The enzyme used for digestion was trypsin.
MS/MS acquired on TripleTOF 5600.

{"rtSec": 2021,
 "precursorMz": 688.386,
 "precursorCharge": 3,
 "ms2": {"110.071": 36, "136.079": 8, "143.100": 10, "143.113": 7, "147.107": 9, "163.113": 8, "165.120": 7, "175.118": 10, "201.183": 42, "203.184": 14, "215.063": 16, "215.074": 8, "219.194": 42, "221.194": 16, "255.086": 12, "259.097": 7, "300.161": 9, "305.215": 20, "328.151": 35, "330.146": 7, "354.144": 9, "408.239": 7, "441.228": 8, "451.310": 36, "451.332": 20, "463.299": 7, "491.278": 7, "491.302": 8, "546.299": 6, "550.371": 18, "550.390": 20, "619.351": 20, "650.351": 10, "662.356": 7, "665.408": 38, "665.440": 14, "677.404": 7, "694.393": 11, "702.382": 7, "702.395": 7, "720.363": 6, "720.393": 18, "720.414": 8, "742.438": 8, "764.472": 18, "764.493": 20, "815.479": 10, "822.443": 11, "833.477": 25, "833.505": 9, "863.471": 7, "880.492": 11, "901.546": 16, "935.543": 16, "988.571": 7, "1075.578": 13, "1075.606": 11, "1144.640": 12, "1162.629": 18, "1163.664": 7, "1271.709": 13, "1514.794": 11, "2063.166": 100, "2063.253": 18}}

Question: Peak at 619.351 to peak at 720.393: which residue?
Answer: The spacing of 101.042 matches threonine (T), whose residue mass is 101.048.

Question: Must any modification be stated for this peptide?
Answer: Yes, specifically an iTRAQ 8-plex tag on the N-terminus and an iTRAQ 8-plex tag on K12.

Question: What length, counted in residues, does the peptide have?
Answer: Peptide length = 12 residues.

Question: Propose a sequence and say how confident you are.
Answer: (+304.21)-WQTLIESHVDVK(+304.21)
ID confidence: 0.99

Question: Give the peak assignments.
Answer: 110.071: Imm-H, 451.310: y1, 463.299: a1, 550.390: y2, 619.351: b2, 650.351: b8^2, 665.408: y3, 702.382: b3-18, 720.393: b3, 764.472: y4, 815.479: b4-18, 833.477: b4, 901.546: y5, 988.571: y6, 1075.606: b6, 1144.640: b7-18, 1162.629: b7, 2063.166: p

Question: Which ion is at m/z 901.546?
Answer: The ion at m/z 901.546 is y5, corresponding to the last 5 residues (HVDVK), charge 1+.

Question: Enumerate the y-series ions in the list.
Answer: y1, y2, y3, y4, y5 and y6.